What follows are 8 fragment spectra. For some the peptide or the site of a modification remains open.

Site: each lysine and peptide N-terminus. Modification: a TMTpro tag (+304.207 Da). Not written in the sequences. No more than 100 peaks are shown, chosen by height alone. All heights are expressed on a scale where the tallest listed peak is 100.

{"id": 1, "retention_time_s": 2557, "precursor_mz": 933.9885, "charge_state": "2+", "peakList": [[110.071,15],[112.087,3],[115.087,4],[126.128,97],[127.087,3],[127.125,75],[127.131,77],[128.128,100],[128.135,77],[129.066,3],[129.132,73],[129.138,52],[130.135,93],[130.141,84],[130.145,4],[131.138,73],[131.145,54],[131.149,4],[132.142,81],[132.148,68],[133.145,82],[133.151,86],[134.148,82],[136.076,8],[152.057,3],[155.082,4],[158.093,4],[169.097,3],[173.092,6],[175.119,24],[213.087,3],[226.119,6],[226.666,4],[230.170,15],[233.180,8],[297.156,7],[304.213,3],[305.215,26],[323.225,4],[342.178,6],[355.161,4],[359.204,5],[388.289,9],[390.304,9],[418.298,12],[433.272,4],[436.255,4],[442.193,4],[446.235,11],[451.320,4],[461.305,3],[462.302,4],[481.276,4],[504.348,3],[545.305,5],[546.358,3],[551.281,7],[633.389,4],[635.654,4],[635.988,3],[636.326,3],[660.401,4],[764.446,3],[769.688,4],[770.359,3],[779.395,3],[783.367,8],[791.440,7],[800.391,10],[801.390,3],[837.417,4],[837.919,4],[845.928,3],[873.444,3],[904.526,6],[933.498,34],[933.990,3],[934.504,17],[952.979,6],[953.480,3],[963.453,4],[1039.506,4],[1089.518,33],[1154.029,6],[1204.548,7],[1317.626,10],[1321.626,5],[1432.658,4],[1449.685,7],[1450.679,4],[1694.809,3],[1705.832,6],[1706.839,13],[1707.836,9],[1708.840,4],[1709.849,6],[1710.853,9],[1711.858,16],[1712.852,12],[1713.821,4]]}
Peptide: LQGGMLYPQESPSR
Probability correct: 99%
Precursor mass error: -0.3 ppm; Backbone bonds with an ion: 9 of 13; Organism: Homo sapiens; Residues the ladder does not order: P8-E10, P12-S13
Ion assignments: 112.09 = R-17 immonium | 126.13 = reporter | 127.13 = reporter | 127.13 = reporter | 128.13 = reporter | 128.14 = reporter | 129.13 = reporter | 129.14 = reporter | 130.14 = reporter | 130.14 = reporter | 130.15 = reporter | 131.14 = reporter | 131.15 = reporter | 131.15 = reporter | 132.14 = reporter | 132.15 = reporter | 133.15 = reporter | 133.15 = reporter | 134.15 = reporter | 136.08 = Y immonium | 158.09 = y1-17 | 175.12 = y1 | 305.22 = cleaved tag | 342.18 = y3-17 | 355.16 = int(PQE) | 359.20 = y3 | 390.30 = a1 | 418.30 = b1 | 442.19 = int(PQES) | 446.24 = y4 | 546.36 = b2 | 660.40 = b4 | 783.37 = y7-17 | 791.44 = b5 | 800.39 = y7 | 801.39 = y7 13C | 904.53 = b6 | 933.99 = prec(2+) | 963.45 = y8 | 1321.63 = y12 | 1432.66 = y13-17 | 1449.69 = y13 | 1450.68 = y13 13C

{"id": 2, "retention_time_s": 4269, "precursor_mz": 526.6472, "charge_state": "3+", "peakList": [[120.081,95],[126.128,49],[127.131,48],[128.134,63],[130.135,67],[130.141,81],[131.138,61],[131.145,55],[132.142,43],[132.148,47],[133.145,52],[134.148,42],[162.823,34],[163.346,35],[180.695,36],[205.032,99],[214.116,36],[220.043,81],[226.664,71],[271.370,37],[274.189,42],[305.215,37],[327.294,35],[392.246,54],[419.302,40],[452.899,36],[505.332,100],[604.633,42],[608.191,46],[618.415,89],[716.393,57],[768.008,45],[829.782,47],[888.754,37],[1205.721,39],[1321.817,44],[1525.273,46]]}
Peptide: SLLLDWDRVR as its M+1 isotope
Probability correct: 35%
Also possible: other (confidence 65%)
Ion assignments: 126.13 = reporter | 127.13 = reporter | 128.13 = reporter | 130.14 = reporter | 130.14 = reporter | 131.14 = reporter | 131.15 = reporter | 132.14 = reporter | 132.15 = reporter | 133.15 = reporter | 134.15 = reporter | 274.19 = y2 | 305.22 = cleaved tag | 392.25 = b1 | 505.33 = b2 | 618.42 = b3

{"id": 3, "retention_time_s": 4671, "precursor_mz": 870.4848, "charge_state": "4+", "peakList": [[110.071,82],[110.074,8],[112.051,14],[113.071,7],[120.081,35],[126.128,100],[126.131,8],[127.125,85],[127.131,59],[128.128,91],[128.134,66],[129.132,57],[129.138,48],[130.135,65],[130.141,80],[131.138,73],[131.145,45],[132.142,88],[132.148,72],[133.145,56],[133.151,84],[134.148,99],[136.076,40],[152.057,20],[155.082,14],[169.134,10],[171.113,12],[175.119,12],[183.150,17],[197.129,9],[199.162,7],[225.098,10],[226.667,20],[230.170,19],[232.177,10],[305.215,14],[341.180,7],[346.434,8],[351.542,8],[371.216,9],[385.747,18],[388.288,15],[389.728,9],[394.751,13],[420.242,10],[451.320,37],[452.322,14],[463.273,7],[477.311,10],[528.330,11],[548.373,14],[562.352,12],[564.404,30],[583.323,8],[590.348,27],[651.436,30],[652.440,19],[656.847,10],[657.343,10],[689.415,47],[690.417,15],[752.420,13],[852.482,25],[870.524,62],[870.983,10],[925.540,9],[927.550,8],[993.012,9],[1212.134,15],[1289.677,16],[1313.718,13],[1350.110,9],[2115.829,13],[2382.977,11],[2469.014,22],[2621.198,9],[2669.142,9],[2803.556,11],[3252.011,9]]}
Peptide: DAVVYPILVEFTREVEEEPGIHSLK as its M+1 isotope
Probability correct: 90%
Backbone bonds with an ion: 9 of 24; Organism: Homo sapiens; Residues the ladder does not order: A2-V3, P6-E18, P19-I21
Ion assignments: 110.07 = H immonium | 120.08 = F immonium | 126.13 = reporter | 126.13 = reporter | 127.13 = reporter | 127.13 = reporter | 128.13 = reporter | 128.13 = reporter | 129.13 = reporter | 129.14 = reporter | 130.14 = reporter | 130.14 = reporter | 131.14 = reporter | 131.15 = reporter | 132.14 = reporter | 132.15 = reporter | 133.15 = reporter | 133.15 = reporter | 134.15 = reporter | 136.08 = Y immonium | 155.08 = int(PG) | 171.11 = int(AV) | 225.10 = int(HS) | 305.22 = cleaved tag | 385.75 = y4-18(2+) | 394.75 = y4(2+) | 420.24 = b1 | 451.32 = y1 | 452.32 = y1 13C | 528.33 = y7(2+) | 562.35 = a3 | 564.40 = y2 | 590.35 = b3 | 651.44 = y3 | 652.44 = y3 13C | 689.42 = b4 | 690.42 = b4 13C | 852.48 = b5 | 1212.13 = b18(2+)

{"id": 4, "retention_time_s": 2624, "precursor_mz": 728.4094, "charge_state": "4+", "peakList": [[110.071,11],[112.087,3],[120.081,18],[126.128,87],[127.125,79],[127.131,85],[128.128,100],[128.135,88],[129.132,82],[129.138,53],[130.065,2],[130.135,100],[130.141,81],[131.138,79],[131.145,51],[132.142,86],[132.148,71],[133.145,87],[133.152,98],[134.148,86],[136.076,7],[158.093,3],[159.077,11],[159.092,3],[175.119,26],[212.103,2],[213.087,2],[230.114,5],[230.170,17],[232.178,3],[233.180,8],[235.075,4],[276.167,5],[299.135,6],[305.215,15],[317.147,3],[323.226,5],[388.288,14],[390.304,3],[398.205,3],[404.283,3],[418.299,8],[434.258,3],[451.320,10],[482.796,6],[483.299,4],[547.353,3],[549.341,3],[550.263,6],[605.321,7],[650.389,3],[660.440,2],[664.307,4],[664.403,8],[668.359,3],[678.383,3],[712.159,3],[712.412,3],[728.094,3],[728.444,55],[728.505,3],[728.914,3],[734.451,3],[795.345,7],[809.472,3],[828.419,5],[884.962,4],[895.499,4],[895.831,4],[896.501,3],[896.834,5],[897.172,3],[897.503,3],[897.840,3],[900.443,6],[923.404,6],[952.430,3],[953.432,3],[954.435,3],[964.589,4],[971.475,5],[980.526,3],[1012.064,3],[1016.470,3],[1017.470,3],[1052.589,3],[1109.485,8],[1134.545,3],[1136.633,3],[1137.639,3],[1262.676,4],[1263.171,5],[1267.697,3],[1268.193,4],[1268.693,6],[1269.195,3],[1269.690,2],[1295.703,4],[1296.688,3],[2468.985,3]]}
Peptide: LMEM[Oxidation]SKDSLLGDKGQTAR as its M+2 isotope
Probability correct: 80%
Also possible: other (confidence 20%)
Ion assignments: 112.09 = R-17 immonium | 126.13 = reporter | 127.13 = reporter | 127.13 = reporter | 128.13 = reporter | 128.14 = reporter | 129.13 = reporter | 129.14 = reporter | 130.14 = reporter | 130.14 = reporter | 131.14 = reporter | 131.15 = reporter | 132.14 = reporter | 132.15 = reporter | 133.15 = reporter | 133.15 = reporter | 134.15 = reporter | 158.09 = y1-17 | 175.12 = y1 | 305.22 = cleaved tag | 390.30 = a1 | 418.30 = b1 | 482.80 = y6(2+) | 483.30 = y6(2+) 13C | 549.34 = b2 | 650.39 = a3 | 678.38 = b3 | 964.59 = y6 | 1136.63 = y8 | 1137.64 = y8 13C

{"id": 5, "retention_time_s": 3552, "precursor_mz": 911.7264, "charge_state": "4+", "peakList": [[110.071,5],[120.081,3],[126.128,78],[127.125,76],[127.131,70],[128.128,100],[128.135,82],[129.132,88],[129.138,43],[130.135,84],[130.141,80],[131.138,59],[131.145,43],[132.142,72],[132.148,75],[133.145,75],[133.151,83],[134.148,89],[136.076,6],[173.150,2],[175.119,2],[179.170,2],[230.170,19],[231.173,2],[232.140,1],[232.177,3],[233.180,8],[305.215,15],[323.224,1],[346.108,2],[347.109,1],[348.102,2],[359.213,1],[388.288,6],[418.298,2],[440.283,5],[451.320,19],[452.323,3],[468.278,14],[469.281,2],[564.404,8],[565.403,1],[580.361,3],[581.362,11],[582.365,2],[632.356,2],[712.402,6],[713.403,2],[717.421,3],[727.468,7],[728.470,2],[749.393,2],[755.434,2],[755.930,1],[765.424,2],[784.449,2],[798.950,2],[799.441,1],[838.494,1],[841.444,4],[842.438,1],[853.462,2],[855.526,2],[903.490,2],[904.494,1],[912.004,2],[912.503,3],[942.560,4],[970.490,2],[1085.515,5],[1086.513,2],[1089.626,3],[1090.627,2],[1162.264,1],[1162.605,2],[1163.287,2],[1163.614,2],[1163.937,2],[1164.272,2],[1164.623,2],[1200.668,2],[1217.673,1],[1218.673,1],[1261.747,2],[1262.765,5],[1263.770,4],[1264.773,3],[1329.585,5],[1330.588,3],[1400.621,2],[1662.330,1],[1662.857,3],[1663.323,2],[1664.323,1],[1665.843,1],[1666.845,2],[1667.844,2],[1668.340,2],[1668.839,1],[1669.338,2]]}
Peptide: YIYKGFESPSDN[Deamidated]SSAMLLQWHEK
Probability correct: 40%
Also possible: YIYKGFESPSDNSSAMLLQWHEK as its M+1 isotope (confidence 30%); YIYKGFESPSDNSSAMLLQ[Deamidated]WHEK (confidence 15%)
The extra dalton could be deamidation or an isotope peak.
Organism: Homo sapiens
Ion assignments (best match): 110.07 = H immonium | 120.08 = F immonium | 126.13 = reporter | 127.13 = reporter | 127.13 = reporter | 128.13 = reporter | 128.14 = reporter | 129.13 = reporter | 129.14 = reporter | 130.14 = reporter | 130.14 = reporter | 131.14 = reporter | 131.15 = reporter | 132.14 = reporter | 132.15 = reporter | 133.15 = reporter | 133.15 = reporter | 134.15 = reporter | 136.08 = Y immonium | 305.22 = cleaved tag | 359.21 = y3(2+) | 440.28 = a1 | 451.32 = y1 | 452.32 = y1 13C | 468.28 = b1 | 469.28 = b1 13C | 580.36 = y2 | 581.36 = b2 | 582.37 = b2 13C | 717.42 = y3 | 755.43 = b7(2+) | 755.93 = b7(2+) 13C | 798.95 = b8(2+)

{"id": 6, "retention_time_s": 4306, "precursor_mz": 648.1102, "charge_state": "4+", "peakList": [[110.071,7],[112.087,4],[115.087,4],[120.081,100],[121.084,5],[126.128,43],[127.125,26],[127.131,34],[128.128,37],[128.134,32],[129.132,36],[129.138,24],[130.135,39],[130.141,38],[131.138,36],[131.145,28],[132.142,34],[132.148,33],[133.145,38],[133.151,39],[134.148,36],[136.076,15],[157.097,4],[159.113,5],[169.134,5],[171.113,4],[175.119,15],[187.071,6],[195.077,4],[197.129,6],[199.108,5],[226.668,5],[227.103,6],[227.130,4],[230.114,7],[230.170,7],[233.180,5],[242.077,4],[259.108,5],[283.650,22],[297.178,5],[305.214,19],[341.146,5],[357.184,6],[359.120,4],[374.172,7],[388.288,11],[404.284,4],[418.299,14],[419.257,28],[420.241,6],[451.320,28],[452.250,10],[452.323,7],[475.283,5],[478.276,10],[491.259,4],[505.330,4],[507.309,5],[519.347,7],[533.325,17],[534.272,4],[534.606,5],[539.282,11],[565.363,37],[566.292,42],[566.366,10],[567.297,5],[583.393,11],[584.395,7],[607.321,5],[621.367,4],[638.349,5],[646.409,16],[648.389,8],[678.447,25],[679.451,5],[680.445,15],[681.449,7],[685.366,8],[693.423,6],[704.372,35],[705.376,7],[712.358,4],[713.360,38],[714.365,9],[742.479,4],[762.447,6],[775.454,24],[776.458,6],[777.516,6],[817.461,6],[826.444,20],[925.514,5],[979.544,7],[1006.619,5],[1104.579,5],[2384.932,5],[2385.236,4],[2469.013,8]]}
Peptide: NM[Oxidation]FLVGEGDSVITQVLNK as its M+1 isotope
Probability correct: 99%
Backbone bonds with an ion: 10 of 17; Organism: Homo sapiens; Residues the ladder does not order: G6-I12, T13-Q14
Ion assignments: 120.08 = F immonium | 121.08 = F immonium 13C | 126.13 = reporter | 127.13 = reporter | 127.13 = reporter | 128.13 = reporter | 128.13 = reporter | 129.13 = reporter | 129.14 = reporter | 130.14 = reporter | 130.14 = reporter | 131.14 = reporter | 131.15 = reporter | 132.14 = reporter | 132.15 = reporter | 133.15 = reporter | 133.15 = reporter | 134.15 = reporter | 305.21 = cleaved tag | 359.12 = int(GEGD) | 419.26 = b1 | 451.32 = y1 | 452.32 = y1 13C | 565.36 = y2 | 566.29 = b2 | 566.37 = y2 13C | 567.30 = b2 13C | 678.45 = y3 | 679.45 = y3 13C | 685.37 = a3 | 713.36 = b3 | 714.37 = b3 13C | 762.45 = b4-64 | 777.52 = y4 | 826.44 = b4 | 925.51 = b5 | 1006.62 = y6

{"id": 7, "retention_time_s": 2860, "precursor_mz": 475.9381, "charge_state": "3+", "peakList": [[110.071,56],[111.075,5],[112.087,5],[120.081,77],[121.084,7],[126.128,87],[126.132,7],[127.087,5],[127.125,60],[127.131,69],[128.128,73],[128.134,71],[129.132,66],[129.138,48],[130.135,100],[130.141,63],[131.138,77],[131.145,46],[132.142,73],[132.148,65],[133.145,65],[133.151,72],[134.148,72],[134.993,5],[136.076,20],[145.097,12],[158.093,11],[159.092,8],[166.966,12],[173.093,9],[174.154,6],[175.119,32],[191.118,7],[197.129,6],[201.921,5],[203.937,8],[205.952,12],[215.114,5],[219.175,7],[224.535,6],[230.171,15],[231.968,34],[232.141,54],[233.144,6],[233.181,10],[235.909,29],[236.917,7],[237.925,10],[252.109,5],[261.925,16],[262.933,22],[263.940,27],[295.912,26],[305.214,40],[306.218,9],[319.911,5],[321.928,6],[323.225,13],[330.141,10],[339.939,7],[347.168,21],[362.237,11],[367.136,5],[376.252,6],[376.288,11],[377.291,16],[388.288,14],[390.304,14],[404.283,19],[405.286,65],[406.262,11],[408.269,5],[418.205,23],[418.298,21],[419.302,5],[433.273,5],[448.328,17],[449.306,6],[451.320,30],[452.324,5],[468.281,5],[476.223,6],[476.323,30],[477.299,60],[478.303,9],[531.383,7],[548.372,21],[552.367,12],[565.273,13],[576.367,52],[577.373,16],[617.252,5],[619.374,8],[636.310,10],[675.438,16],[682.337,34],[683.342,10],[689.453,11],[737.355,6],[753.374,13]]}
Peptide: TAVLTAFAN[Deamidated]GR
Probability correct: 99%
Precursor mass error: -1.6 ppm; Backbone bonds with an ion: 9 of 10; Residues the ladder does not order: A2-V3
Ion assignments: 112.09 = R-17 immonium | 120.08 = F immonium | 121.08 = F immonium 13C | 126.13 = reporter | 126.13 = reporter | 127.13 = reporter | 127.13 = reporter | 128.13 = reporter | 128.13 = reporter | 129.13 = reporter | 129.14 = reporter | 130.14 = reporter | 130.14 = reporter | 131.14 = reporter | 131.15 = reporter | 132.14 = reporter | 132.15 = reporter | 133.15 = reporter | 133.15 = reporter | 134.15 = reporter | 158.09 = y1-17 | 175.12 = y1 | 215.11 = y2-17 | 232.14 = y2 | 233.14 = y2 13C | 305.21 = cleaved tag | 306.22 = cleaved tag 13C | 330.14 = y3-17 | 347.17 = y3 | 406.26 = b1 | 418.21 = y4 | 449.31 = a2 | 548.37 = a3 | 565.27 = y5 | 576.37 = b3 | 577.37 = b3 13C | 636.31 = y6 | 689.45 = b4 | 737.36 = y7

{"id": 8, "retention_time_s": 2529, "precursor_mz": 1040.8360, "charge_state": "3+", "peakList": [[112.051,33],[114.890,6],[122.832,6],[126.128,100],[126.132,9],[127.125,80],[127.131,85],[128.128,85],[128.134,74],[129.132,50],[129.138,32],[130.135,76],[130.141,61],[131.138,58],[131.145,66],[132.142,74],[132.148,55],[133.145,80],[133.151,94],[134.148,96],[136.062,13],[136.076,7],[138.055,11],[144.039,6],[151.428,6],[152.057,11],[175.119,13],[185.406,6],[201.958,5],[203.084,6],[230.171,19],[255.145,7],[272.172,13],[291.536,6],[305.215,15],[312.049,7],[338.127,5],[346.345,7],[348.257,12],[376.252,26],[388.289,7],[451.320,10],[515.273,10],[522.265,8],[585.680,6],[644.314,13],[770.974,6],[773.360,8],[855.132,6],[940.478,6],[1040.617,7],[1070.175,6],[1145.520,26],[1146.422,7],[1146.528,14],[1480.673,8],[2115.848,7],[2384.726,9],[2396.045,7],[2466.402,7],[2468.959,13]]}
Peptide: APTKESSEEEYDSGVEEEGWPR as its M+1 isotope
Probability correct: 90%
Backbone bonds with an ion: 7 of 21; Organism: Homo sapiens; Residues the ladder does not order: P2-D12, S13-E16, G19-W20
Ion assignments: 126.13 = reporter | 126.13 = reporter | 127.13 = reporter | 127.13 = reporter | 128.13 = reporter | 128.13 = reporter | 129.13 = reporter | 129.14 = reporter | 130.14 = reporter | 130.14 = reporter | 131.14 = reporter | 131.15 = reporter | 132.14 = reporter | 132.15 = reporter | 133.15 = reporter | 133.15 = reporter | 134.15 = reporter | 136.08 = Y immonium | 175.12 = y1 | 255.15 = y2-17 | 272.17 = y2 | 305.22 = cleaved tag | 348.26 = a1 | 376.25 = b1 | 515.27 = y4 | 644.31 = y5 | 773.36 = y6 | 1145.52 = y10 | 1146.53 = y10 13C

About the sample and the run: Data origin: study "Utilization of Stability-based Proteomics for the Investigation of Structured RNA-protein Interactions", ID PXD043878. Origin (species): Homo sapiens. Recorded for this sample: strain: LNCaP; material: nuclear lysate. Proteins were digested with trypsin. For these measurements the instrument was Orbitrap Exploris 480 and fragmentation was done by HCD.